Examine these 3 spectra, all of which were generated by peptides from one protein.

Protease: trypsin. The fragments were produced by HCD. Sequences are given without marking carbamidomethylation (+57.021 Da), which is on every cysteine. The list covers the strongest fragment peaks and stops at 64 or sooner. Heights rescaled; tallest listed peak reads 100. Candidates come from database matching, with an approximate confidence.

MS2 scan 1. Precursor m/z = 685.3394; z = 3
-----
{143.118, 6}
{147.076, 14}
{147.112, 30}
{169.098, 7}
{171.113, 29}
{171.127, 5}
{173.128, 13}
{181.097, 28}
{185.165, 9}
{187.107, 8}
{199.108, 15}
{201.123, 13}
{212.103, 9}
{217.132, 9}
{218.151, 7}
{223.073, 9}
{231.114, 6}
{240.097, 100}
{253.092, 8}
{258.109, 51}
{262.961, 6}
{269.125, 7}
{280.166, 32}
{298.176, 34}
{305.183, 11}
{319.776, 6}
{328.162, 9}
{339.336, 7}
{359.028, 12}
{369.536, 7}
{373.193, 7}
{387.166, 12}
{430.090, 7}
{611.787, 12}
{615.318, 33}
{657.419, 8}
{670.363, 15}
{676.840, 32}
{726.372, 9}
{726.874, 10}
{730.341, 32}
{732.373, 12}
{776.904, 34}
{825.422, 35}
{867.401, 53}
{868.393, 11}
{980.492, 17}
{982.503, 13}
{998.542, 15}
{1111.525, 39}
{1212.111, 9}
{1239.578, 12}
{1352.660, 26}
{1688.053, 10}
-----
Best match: EQFPTVLQMIHDYFSAK
Match confidence: confident, 99%
Fragment ions:
y1: 147.112
y2: 218.151
y3: 305.183
y5: 615.318
y6: 730.341
y7: 867.401
y8: 980.492
y9: 1111.525
y10: 1239.578
y11: 1352.660
y11++: 676.840
y12++: 726.372
y13++: 776.904
y14++: 825.422
b2: 258.109
y2-NH3: 201.123
y10-NH3++: 611.787
b2-H2O: 240.097
b3-H2O: 387.166
internal-PT-CO: 171.113
internal-PT-H2O: 181.097
internal-PT: 199.108
internal-HD: 253.092
internal-PTV-H2O: 280.166
internal-PTV: 298.176
internal-LQM: 373.193
internal-PTVLQM: 670.363
y12++ iso1: 726.874

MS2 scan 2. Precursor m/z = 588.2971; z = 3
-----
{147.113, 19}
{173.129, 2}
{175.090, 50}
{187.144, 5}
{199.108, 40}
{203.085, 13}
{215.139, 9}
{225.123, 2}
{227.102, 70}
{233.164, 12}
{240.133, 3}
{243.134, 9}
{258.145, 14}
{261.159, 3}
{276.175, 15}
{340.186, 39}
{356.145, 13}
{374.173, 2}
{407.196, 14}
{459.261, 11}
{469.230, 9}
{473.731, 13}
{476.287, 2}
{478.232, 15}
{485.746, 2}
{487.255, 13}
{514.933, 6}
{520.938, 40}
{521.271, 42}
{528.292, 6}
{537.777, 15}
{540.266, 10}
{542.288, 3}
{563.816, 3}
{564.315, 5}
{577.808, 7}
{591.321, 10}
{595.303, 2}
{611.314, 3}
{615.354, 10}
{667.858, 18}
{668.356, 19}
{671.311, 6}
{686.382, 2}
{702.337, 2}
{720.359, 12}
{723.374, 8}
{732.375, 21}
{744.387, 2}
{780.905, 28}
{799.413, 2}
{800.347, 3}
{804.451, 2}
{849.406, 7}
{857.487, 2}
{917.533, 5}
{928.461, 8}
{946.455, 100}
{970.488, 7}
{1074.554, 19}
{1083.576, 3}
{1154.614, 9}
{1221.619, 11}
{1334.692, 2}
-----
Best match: AMPELFKPEEIAMEK
Match confidence: confident, 99%
Fragment ions:
y1: 147.113
y3: 407.196
y4: 478.232
y5: 591.321
y6: 720.359
y7: 849.406
y8: 946.455
y8++: 473.731
y9: 1074.554
y9++: 537.777
y10: 1221.619
y10++: 611.314
y11: 1334.692
y11++: 667.858
y12++: 732.375
y13++: 780.905
y13+++: 520.938
b2: 203.085
y2-H2O: 258.145
y12-H2O++: 723.374
b7-H2O: 799.413
a2: 175.090
internal-PE-CO: 199.108
internal-EL-CO: 215.139
internal-EL-H2O: 225.123
internal-PE: 227.102
internal-LF-CO: 233.164
internal-EL: 243.134
internal-LF: 261.159
internal-PEL: 340.186
internal-PEE: 356.145
internal-PEEI: 469.230
internal-PELF: 487.255
internal-PEEIA: 540.266
internal-PELFK: 615.354
internal-PEEIAM: 671.311
y13+++ iso1: 521.271
y11++ iso1: 668.356

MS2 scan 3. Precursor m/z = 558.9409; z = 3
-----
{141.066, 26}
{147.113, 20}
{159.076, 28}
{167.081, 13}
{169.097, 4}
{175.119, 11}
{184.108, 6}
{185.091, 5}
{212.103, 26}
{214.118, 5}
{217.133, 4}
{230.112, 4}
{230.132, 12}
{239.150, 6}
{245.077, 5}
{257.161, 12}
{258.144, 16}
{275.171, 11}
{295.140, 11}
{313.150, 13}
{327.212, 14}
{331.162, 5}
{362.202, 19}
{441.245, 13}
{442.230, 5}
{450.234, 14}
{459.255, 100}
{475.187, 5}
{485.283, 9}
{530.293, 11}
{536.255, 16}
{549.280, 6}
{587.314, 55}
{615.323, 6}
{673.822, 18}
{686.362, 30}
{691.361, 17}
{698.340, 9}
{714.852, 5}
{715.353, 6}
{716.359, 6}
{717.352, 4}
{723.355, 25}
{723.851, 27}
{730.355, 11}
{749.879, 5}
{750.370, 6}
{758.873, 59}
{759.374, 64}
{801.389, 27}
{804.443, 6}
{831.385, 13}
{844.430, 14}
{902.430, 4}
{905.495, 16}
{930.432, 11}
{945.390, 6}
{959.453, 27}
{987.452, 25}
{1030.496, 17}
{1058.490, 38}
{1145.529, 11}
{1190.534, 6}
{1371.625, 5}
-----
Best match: GTAVRPFDDEGAPSQK
Match confidence: confident, 99%
Fragment ions:
y1: 147.113
y2: 275.171
y3: 362.202
y4: 459.255
y4++: 230.132
y5: 530.293
y6: 587.314
y7: 716.359
y8: 831.385
y11: 1190.534
y12++: 673.822
y13++: 723.355
y14++: 758.873
b2: 159.076
b3: 230.112
b5: 485.283
b8: 844.430
b9: 959.453
b11: 1145.529
y2-H2O: 257.161
y2-NH3: 258.144
y4-H2O: 441.245
y4-NH3: 442.230
y7-H2O: 698.340
b2-H2O: 141.066
b3-H2O: 212.103
internal-PS-H2O: 167.081
internal-AP: 169.097
internal-PS: 185.091
internal-DE: 245.077
internal-PSQ-H2O: 295.140
internal-PSQ: 313.150
internal-AVR: 327.212
y13++ iso1: 723.851
y14++ iso1: 759.374

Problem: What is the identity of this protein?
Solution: Putative inactivated Zn-dependent peptidase, PMBA ortholog (pmbA, Q6MPA0, Bdellovibrio bacteriovorus).

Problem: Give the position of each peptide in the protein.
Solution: AMPELFKPEEIAMEK (107-121), EQFPTVLQMIHDYFSAK (235-251), GTAVRPFDDEGAPSQK (284-299).

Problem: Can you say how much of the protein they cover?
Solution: covered=48; length=447 residues; coverage=11%